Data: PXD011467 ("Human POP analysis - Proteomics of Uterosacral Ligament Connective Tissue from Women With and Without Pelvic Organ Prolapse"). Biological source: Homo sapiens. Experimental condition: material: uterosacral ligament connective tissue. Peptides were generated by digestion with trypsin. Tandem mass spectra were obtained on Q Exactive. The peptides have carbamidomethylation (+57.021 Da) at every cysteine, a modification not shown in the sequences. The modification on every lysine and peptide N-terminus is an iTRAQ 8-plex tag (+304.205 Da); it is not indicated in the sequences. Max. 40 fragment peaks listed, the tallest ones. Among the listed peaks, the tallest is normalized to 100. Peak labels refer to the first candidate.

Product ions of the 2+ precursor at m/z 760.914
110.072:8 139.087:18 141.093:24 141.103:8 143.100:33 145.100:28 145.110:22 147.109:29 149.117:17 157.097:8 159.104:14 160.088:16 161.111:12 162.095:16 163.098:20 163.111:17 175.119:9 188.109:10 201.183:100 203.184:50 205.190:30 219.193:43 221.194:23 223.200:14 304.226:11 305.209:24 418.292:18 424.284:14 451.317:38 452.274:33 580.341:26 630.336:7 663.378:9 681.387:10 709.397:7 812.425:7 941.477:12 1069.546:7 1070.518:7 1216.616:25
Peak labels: 451.317 -> y1 | 709.397 -> y3 | 1069.546 -> y6 | 452.274 -> b1 | 580.341 -> b2 | 681.387 -> b3 | 812.425 -> b4 | 941.477 -> b5 | 1070.518 -> b6 | 663.378 -> b3-H2O | 424.284 -> a1 | 305.209 -> whole tag
Proposed peptides: {"FQTMEEK": 0.99}
PTMs: only the fixed ones; Chemical formula: C53[13C]14H109N15[15N]2O20S; Calculated monoisotopic mass: 1519.8166 Da; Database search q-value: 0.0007; Protein: Large ribosomal subunit protein uL3 (RPL3, P39023); Protein positions: 379-385; Protein's organism: Homo sapiens; Neutral mass: 1519.813 Da; Residues the ladder does not order: none